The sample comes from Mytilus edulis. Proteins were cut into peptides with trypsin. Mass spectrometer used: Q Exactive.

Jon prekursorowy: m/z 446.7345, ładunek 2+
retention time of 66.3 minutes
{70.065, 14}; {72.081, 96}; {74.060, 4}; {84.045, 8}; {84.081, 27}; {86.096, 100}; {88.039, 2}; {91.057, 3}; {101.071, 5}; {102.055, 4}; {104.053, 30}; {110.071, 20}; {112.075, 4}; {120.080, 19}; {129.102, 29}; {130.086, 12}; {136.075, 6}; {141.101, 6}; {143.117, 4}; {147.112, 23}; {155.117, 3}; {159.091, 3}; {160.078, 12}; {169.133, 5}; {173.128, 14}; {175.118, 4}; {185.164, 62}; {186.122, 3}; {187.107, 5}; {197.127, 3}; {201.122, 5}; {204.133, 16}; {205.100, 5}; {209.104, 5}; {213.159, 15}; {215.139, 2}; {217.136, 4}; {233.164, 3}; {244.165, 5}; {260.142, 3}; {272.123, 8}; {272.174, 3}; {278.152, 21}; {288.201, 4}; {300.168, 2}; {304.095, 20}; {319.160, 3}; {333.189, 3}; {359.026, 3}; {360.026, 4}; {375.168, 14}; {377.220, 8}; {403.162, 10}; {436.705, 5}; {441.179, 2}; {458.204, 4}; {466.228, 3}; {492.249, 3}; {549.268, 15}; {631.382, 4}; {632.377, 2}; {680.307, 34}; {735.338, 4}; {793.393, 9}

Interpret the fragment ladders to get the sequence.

Taking the precursor at m/z 446.7345 with its charge of 2+, we get a neutral mass of 891.454 Da.

The y series is read from the C-terminus and starts from water plus a proton (19.018):
y1 147.112: +128.094 = K
y2 278.152: +131.040 = M
y3 377.220: +99.068 = V
y4 492.249: +115.029 = D
y5 549.268: +57.019 = G
y6 680.307: +131.039 = M
y7 793.393: +113.086 = L/I
Delta (MH+ - last y): 99.07 = V

Assigned peptide VLMGDVMK, theoretical mass 891.456 Da. These steps cannot tell L from I.

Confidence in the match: 0.99
Fragment annotation:
72.081  immonium V
84.081  immonium K-NH3
86.096  immonium L/I
88.039  immonium D
104.053  immonium M
129.102  y1-H2O
130.086  y1-NH3
147.112  y1
185.164  a2
213.159  b2
260.142  y2-H2O
272.123  internal-GDV
278.152  y2
304.095  internal-MGD
377.220  y3
403.162  internal-MGDV
492.249  y4
549.268  y5
680.307  y6
793.393  y7